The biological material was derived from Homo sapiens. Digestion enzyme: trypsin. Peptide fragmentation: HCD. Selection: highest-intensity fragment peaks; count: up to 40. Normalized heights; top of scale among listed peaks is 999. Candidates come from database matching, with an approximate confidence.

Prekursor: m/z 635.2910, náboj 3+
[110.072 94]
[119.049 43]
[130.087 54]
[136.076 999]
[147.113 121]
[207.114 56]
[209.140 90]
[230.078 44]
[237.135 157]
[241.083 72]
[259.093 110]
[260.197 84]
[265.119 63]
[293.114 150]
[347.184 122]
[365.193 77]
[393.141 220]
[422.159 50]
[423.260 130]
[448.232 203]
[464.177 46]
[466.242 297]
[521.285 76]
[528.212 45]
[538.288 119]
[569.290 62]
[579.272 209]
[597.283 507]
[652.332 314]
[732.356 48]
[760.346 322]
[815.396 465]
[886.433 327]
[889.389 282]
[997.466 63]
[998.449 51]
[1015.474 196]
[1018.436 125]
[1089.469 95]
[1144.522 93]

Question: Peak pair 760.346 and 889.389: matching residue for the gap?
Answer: A residue mass of 129.043, that of glutamate (E), matches the observed gap of 129.043.

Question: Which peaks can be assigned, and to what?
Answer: y1 +K 147.113; y2 +L 260.197; y3 +Y 423.260; y4 +D 538.288; y5 +N 652.332; y6 +Y 815.396; y7 +A 886.433; y8 +E 1015.474; y9 +E 1144.522; b2 +HV 237.135; b3 +Q 365.193; b4 +T 466.242; b5 +M 597.283; b6 +Y 760.346; b7 +E 889.389; b8 +E 1018.436; b9 +A 1089.469; y1-NH3 130.087; y8-H2O 997.466; y8-NH3 998.449; b3-H2O 347.184; b4-H2O 448.232; b5-H2O 579.272; a2 209.140; a5 569.290; a6 732.356; internal-ND 230.078; internal-EE-H2O 241.083; internal-EE 259.093; internal-YE-CO 265.119; internal-YE 293.114; internal-YND 393.141; internal-YEE 422.159; internal-AYND 464.177; immonium H 110.072; immonium Y 136.076

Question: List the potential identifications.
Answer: HVQTMYEEAYNDYLK (confident, 99%)